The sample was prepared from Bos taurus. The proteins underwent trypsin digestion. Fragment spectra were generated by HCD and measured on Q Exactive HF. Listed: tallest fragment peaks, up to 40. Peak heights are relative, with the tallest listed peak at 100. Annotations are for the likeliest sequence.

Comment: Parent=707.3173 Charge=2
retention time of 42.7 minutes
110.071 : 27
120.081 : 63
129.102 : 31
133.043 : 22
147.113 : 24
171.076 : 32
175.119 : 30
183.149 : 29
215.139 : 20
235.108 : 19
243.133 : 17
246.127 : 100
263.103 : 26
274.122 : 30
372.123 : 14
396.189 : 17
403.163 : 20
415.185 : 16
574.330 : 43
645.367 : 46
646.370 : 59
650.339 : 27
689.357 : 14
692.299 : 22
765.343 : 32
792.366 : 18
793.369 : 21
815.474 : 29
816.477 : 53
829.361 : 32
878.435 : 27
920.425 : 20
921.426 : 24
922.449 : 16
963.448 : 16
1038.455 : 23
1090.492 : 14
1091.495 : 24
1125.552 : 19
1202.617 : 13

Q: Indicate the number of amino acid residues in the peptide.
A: Residue count: 11.

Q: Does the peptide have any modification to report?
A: Yes. Modification entry: carbamidomethylation on C4.

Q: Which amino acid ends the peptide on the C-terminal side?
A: Lysine (K)

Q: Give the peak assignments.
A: 147.113 -> y1; 765.343 -> y6; 878.435 -> y7; 1038.455 -> y8; 263.103 -> b2; 129.102 -> y1-H2O; 235.108 -> a2; 120.081 -> F immonium; 133.043 -> C(cam) immonium

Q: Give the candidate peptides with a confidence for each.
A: {"FDLC(cam)LTEEQMK": "very likely, 90%"}

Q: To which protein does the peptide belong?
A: Large ribosomal subunit protein bL19m (MRPL19, Q2HJI0), residues 245 to 255.

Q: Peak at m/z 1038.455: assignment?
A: The peak at m/z 1038.455 comes from y8, that is, the last 8 residues (CLTEEQMK), charge 1+.

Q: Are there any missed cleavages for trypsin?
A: None were missed.